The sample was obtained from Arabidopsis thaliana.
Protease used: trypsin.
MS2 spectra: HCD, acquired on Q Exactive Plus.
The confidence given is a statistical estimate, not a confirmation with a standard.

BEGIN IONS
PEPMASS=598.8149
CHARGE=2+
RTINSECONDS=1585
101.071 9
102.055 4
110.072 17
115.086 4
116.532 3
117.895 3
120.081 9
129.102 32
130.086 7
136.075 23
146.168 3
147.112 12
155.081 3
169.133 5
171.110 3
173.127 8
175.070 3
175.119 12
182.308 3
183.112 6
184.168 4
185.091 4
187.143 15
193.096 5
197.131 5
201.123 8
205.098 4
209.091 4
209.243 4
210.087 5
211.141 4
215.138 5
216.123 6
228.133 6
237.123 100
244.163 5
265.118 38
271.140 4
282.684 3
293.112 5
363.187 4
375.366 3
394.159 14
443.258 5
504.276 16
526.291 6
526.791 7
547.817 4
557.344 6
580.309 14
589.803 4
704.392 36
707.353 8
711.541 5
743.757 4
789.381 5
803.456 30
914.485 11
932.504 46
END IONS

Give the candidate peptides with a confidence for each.
TYEVSLK(+114.04)DK
Confidence in the match: strong, 90%
Other candidates: n/a

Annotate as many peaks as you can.
- Imm-E, 102.055
- y1-H2O, 129.102
- y1-NH3, 130.086
- Imm-Y, 136.075
- y1, 147.112
- int(SL-CO), 173.127
- int(SL-H2O), 183.112
- int(SL), 201.123
- a2, 237.123
- b2, 265.118
- int(YE), 293.112
- b3, 394.159
- int(SLK(+114.04)), 443.258
- y3, 504.276
- prec-H2O^2, 589.803
- y5, 704.392
- y6, 803.456
- y7-H2O, 914.485
- y7, 932.504